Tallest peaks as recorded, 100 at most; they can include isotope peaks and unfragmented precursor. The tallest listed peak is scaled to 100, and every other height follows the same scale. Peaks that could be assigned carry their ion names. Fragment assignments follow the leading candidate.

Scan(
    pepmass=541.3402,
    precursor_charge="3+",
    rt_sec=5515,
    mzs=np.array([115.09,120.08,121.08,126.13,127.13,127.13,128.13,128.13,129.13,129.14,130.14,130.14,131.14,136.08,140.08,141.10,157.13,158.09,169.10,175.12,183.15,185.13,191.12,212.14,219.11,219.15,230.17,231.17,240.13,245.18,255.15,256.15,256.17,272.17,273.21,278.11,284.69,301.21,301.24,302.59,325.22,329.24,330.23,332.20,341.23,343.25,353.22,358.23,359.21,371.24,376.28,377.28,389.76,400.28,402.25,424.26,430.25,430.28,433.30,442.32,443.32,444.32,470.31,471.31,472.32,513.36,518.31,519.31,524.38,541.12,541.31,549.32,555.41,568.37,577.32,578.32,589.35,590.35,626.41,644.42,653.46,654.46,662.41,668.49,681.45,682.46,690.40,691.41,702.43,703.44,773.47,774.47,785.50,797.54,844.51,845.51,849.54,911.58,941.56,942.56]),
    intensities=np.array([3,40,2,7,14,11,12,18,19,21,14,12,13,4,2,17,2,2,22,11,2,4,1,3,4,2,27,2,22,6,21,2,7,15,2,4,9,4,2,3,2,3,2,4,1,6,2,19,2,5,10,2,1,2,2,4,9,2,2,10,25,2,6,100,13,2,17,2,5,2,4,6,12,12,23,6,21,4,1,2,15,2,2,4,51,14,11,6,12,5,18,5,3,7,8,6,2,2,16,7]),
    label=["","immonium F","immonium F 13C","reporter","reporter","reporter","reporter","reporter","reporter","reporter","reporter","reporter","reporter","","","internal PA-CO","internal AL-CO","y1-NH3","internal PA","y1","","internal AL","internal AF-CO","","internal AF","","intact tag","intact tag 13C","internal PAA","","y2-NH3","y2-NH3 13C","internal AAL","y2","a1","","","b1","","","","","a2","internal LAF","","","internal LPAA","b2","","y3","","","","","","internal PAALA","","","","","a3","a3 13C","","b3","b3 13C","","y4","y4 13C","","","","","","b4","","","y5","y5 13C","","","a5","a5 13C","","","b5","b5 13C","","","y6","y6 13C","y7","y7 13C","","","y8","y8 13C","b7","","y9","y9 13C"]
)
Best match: [+229.1629]-AGLPLPAALAFVPR
Confidence: confident
Other candidates: none
PTMs: a TMT 6/10/11-plex tag on the N-terminus
Formula: C75[13C]4H129N18[15N]O17
Error: +4.3 ppm
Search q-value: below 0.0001
Organism: Mus musculus
Precursor neutral mass: 1620.999 Da

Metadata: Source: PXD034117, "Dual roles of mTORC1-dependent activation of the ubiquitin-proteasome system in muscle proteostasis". Origin (species): Mus musculus. Sample details: material: skeletal muscle. Digested with trypsin. What were the spectra measured on? Q Exactive HF.